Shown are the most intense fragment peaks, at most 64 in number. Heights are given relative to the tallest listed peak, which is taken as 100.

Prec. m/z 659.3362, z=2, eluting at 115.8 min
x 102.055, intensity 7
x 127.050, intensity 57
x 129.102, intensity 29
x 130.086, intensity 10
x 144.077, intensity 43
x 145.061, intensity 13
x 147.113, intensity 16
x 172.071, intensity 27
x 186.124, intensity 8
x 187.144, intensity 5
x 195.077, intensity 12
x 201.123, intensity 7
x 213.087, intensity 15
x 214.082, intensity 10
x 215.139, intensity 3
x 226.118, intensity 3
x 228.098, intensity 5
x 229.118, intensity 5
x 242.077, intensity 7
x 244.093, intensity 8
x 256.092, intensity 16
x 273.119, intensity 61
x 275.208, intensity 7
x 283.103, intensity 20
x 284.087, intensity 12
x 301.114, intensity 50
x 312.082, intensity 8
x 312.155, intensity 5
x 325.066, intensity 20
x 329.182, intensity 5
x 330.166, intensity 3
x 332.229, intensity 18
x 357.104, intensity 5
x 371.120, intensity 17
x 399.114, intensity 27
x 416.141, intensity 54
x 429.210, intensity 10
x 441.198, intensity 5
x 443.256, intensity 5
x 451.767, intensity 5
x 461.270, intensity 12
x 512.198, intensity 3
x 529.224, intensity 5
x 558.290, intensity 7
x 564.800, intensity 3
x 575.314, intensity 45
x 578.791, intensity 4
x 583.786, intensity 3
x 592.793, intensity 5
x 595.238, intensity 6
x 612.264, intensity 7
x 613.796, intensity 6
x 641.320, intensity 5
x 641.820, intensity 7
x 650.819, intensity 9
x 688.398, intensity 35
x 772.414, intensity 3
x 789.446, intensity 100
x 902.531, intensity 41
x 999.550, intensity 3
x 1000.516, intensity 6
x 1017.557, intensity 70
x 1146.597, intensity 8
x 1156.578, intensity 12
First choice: [+57.0215]-NEDITINEGKK (75%)
Precursor neutral mass: 1316.658 Da
Peak identities:
m/z 102.055: imm. E
m/z 129.102: y1-H2O
m/z 130.086: y1-NH3
m/z 144.077: a1
m/z 147.113: y1
m/z 172.071: b1
m/z 186.124: int GK
m/z 187.144: int IT-CO
m/z 201.123: int DI-CO
m/z 215.139: int IT
m/z 229.118: int DI
m/z 244.093: int NE
m/z 273.119: a2
m/z 275.208: y2
m/z 283.103: b2-H2O
m/z 284.087: b2-NH3
m/z 301.114: b2
m/z 312.155: int DIT-H2O
m/z 329.182: int TIN
m/z 330.166: int DIT
m/z 332.229: y3
m/z 399.114: b3-NH3
m/z 416.141: b3
m/z 429.210: int NEGK
m/z 443.256: y4-H2O
m/z 451.767: y8++
m/z 461.270: y4
m/z 512.198: b4-NH3
m/z 529.224: b4
m/z 558.290: y5-NH3
m/z 564.800: y10-H2O++
m/z 575.314: y5
m/z 612.264: b5-H2O
m/z 650.819: precursor-NH3++
m/z 688.398: y6
m/z 772.414: y7-NH3
m/z 789.446: y7
m/z 902.531: y8
m/z 999.550: y9-H2O
m/z 1017.557: y9
m/z 1146.597: y10

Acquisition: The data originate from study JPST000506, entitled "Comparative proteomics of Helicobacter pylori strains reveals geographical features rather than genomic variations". The sample: organism: Helicobacter pylori. Enzyme: trypsin.